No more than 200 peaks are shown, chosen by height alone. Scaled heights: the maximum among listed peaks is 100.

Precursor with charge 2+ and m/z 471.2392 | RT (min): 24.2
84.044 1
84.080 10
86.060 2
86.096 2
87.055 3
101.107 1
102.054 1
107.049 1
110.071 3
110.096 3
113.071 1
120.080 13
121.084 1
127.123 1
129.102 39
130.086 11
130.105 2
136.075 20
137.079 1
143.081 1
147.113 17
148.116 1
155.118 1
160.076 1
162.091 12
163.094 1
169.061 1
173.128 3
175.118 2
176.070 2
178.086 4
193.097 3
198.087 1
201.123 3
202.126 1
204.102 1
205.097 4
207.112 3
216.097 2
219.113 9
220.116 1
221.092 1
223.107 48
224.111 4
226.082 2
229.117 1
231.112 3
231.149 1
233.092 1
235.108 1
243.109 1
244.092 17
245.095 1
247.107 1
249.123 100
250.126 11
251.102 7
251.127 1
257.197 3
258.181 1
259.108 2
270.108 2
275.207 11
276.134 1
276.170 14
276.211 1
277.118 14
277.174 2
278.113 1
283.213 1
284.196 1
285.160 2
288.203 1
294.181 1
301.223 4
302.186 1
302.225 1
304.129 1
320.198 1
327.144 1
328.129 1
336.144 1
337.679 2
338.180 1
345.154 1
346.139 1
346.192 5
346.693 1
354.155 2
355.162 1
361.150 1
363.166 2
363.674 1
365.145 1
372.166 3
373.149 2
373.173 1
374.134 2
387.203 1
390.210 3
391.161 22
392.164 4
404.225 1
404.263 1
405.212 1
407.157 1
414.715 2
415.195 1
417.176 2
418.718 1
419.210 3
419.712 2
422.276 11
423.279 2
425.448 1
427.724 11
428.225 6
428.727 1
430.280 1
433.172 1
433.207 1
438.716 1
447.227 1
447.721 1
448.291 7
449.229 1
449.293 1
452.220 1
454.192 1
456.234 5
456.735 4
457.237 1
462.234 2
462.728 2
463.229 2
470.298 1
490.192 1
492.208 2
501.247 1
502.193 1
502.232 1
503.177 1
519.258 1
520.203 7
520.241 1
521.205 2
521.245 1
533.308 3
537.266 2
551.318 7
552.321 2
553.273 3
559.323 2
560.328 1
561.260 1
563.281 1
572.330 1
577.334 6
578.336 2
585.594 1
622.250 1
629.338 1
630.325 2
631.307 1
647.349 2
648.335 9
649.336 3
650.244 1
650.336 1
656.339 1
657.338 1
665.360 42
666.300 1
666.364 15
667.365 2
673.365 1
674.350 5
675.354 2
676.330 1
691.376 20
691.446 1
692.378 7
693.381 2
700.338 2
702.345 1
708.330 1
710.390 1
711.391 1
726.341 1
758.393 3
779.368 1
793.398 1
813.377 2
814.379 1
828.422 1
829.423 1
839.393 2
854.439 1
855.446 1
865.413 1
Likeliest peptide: (+26.02)-SYNEFKK (0.55)
Marked peaks: immonium E-18 at 84.044, immonium K-17 at 84.080, a1 at 86.060, immonium N at 87.055, immonium K at 101.107, immonium E at 102.054, immonium F at 120.080, immonium F 13C at 121.084, y1-18 at 129.102, y1-17 at 130.086, y1-18 13C at 130.105, immonium Y at 136.075, immonium Y 13C at 137.079, y1 at 147.113, y1 13C at 148.116, int. NE-28 at 216.097, int. NE-18 at 226.082, int. NE at 244.092, int. NE 13C at 245.095, a2 at 249.123, a2 13C at 250.126, y2-18 at 257.197, y2-17 at 258.181, b2-18 at 259.108, y2 at 275.207, int. FK at 276.170, y2 13C at 276.211, b2 at 277.118, int. FK 13C at 277.174, int. YN at 278.113, a3 at 363.166, b3-18 at 373.149, b3-17 at 374.134, int. EFK-18 at 387.203, b3 at 391.161, b3 13C at 392.164, y3-18 at 404.263, int. EFK at 405.212, int. YNE at 407.157, y6^2+ at 414.715, y3 at 422.276, y3 13C at 423.279, parent-18^2+ at 462.234, parent-17^2+ at 462.728, parent-17^2+ 13C at 463.229, a4 at 492.208, b4-18 at 502.193, b4-17 at 503.177, int. NEFK at 519.258, b4 at 520.203, b4 13C at 521.205, y4-18 at 533.308, y4 at 551.318, y4 13C at 552.321, y5-18 at 647.349, y5-17 at 648.335, y5-17 13C at 649.336, b5-17 at 650.244, y5-17 13C2 at 650.336, y5 at 665.360, y5 13C at 666.364, y5 13C2 at 667.365, y6 at 828.422, y6 13C at 829.423

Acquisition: The sample is from Prevotella intermedia ATCC 25611 = DSM 20706. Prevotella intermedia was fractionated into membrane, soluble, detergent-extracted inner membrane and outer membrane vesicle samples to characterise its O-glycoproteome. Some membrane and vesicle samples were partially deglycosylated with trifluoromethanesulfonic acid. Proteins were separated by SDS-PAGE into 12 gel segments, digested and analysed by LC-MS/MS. Digestion of the proteins employed trypsin. Measured on Orbitrap Fusion Lumos.